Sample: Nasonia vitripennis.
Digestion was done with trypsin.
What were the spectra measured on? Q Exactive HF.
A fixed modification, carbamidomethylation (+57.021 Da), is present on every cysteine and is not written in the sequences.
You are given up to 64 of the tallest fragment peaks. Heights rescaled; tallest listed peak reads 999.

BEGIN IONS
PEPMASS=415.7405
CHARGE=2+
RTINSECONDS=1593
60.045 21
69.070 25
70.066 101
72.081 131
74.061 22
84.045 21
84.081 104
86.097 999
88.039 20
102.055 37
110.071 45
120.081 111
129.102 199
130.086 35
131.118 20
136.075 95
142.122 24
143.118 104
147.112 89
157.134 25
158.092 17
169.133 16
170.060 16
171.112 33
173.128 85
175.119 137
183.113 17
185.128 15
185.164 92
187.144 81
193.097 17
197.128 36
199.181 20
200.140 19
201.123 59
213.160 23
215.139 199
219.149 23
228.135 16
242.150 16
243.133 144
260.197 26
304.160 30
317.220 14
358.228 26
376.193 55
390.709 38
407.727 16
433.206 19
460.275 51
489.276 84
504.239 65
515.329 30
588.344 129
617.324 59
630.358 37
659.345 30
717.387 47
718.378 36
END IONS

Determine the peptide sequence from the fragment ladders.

The precursor is at m/z 415.7405, its charge is 2+, and its neutral mass is 829.466 Da.

y series, read from the C-terminus, beginning at water plus a proton (19.018):
y1 175.119: +156.101 = R
y3 376.193: +201.074 = a mass that would fit N + S
y4 489.276: +113.083 = L/I
y5 588.344: +99.068 = V
y6 717.387: +129.043 = E
Subtracting the last y ion from MH+: 113.09 = L/I

Putting the steps together: LEVL[201.074]R. This is not a full sequence. Read L as L or I.

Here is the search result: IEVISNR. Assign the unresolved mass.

The gap of 201.074 is SN, calculated 201.075.
The peptide's calculated mass is 829.466 Da.

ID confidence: confident
Peak identities: 60.045 -> Imm-S, 72.081 -> Imm-V, 84.045 -> Imm-E-H2O, 86.097 -> Imm-L/I, 102.055 -> Imm-E, 158.092 -> y1-NH3, 173.128 -> internal IS-CO, 175.119 -> y1, 183.113 -> internal IS-H2O, 185.164 -> internal VI-CO, 201.123 -> internal IS, 213.160 -> internal VI, 215.139 -> a2, 243.133 -> b2, 376.193 -> y3, 489.276 -> y4, 588.344 -> y5, 717.387 -> y6